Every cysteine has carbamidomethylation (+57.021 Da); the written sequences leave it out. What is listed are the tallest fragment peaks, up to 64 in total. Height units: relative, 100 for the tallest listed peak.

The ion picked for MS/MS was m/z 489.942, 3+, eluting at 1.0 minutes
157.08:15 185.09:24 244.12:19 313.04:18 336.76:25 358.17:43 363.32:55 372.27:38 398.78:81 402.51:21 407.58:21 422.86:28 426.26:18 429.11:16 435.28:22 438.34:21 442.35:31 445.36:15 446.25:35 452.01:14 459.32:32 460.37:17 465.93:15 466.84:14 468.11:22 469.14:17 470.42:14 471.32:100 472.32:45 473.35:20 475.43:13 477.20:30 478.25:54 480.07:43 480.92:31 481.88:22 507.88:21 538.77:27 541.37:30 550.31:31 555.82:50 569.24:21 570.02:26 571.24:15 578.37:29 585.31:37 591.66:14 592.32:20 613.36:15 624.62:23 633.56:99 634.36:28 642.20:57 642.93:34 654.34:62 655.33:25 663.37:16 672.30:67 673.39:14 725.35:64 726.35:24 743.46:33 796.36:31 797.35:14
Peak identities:
157.08  a2
185.09  b2
244.12  y2
336.76  y6++
358.17  y3
363.32  b7++
372.27  y7++
398.78  b8++
426.26  b4
442.35  b9++
471.32  y4
541.37  b5
555.82  b11++
578.37  y11++
585.31  y5
642.20  y12++
654.34  b6
672.30  y6
673.39  y6 13C
725.35  b7
726.35  b7 13C
743.46  y7
796.36  b8
797.35  b8 13C
Ranked matches: {"ALQLDIAASNINPK": "98%"}
PTMs: none
Elemental formula: C64H110N18O21
Theoretical neutral mass: 1466.8093 Da
Intensity explained: 49%
Measured neutral mass: 1466.804 Da
Order not shown by the fragments: A1-L2, P13-K14

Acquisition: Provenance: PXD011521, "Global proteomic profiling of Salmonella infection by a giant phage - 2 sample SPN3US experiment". Cleavage enzyme: trypsin. Instrument for these spectra: LTQ Orbitrap Velos. Fragment masses are of low resolution, good to about 0.5 m/z.